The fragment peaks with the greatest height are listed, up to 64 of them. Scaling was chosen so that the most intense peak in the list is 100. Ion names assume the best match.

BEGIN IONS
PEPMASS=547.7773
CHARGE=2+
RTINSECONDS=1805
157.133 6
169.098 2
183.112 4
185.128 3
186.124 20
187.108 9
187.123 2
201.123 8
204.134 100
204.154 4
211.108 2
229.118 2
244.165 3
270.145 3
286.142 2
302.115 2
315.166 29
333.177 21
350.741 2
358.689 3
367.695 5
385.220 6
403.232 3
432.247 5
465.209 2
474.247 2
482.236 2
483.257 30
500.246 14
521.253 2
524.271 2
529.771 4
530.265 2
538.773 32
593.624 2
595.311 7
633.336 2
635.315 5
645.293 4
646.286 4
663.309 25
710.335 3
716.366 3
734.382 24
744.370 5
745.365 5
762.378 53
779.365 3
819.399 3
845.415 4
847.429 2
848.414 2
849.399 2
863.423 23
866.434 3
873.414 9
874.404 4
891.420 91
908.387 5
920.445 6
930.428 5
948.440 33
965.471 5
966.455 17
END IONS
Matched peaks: y2 +GK at 204.134 | y3 +E at 333.177 | y4 +V at 432.247 | y5 +Y at 595.311 | y6 +D at 710.335 | y7 +R at 866.434 | y8++ +V at 483.257 | b2 +EV at 229.118 | b3 +R at 385.220 | b4 +D at 500.246 | b5 +Y at 663.309 | b6 +V at 762.378 | b7 +E at 891.420 | b8 +G at 948.440 | y2-H2O at 186.124 | y2-NH3 at 187.108 | y3-H2O at 315.166 | y8-H2O++ at 474.247 | b2-H2O at 211.108 | b4-H2O at 482.236 | b5-H2O at 645.293 | b5-NH3 at 646.286 | b6-H2O at 744.370 | b7-H2O at 873.414 | b8-H2O at 930.428 | a2 at 201.123 | a5 at 635.315 | a6 at 734.382 | a7 at 863.423 | a8 at 920.445 | precursor-H2O++ at 538.773 | internal-VEG at 286.142
Matches:
  EVRDYVEGK - 99%
Modified residues: none | Calculated monoisotopic mass: 1093.5404 Da | Backbone bonds with an ion: 8 of 8 | Protein match: Biotin/lipoyl-binding protein (ENJ61_03530, A0A7C5Q478) | Observed mass: 1093.540 Da

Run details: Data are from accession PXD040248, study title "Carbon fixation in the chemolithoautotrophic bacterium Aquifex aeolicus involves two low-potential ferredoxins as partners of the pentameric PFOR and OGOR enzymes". organism=Aquifex aeolicus. Sample details: strain: VF5; material: cells; medium: SME mineral medium with H2/CO2 and thiosulfate; time: late exponential phase; extract: soluble fraction. Digestion enzyme: trypsin. The measurements used Q Exactive as the mass spectrometer and HCD for fragmentation.